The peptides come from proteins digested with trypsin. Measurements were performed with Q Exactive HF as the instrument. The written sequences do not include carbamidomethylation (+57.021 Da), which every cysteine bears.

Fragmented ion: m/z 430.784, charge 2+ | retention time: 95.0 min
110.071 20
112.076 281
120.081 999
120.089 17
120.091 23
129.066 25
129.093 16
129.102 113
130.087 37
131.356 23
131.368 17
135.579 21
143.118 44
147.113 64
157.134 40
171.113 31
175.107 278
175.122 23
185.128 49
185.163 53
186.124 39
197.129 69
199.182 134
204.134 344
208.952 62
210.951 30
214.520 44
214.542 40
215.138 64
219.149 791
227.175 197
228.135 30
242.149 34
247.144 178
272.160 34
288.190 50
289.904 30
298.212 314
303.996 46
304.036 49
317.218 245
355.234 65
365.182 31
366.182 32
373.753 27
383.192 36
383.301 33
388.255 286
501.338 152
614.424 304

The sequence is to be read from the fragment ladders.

The precursor, m/z 430.784 with charge state 2+, has neutral mass 859.553 Da.

From a start of water plus a proton (19.018), the y ions read from the C-terminal end:
y1 147.113: +128.095 = K
y2 204.134: +57.021 = G
y3 317.218: +113.084 = L/I
y4 388.255: +71.037 = A
y5 501.338: +113.083 = L/I
y6 614.424: +113.086 = L/I
Whole peptide (MH+) minus the last y ion: 246.14 = a gap, perhaps F + V

Putting the steps together: {246.14}LLALGK. This is not a full sequence. Any L could be I.

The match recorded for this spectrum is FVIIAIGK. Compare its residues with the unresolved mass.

Gap 246.14 -> FV (246.137)
Whole peptide: calculated 859.553 Da, measured 859.553.

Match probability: 99%
Matched peaks:
120.081 → immonium F
129.102 → y1-H2O
130.087 → y1-NH3
143.118 → internal IG-CO
147.113 → y1
157.134 → internal IA-CO
171.113 → internal IG
185.128 → internal IA
186.124 → y2-H2O
199.182 → internal II-CO
204.134 → y2
219.149 → a2
227.175 → internal II
242.149 → internal AIG
247.144 → b2
298.212 → internal IIA
317.218 → y3
355.234 → internal IAIG
388.255 → y4
501.338 → y5
614.424 → y6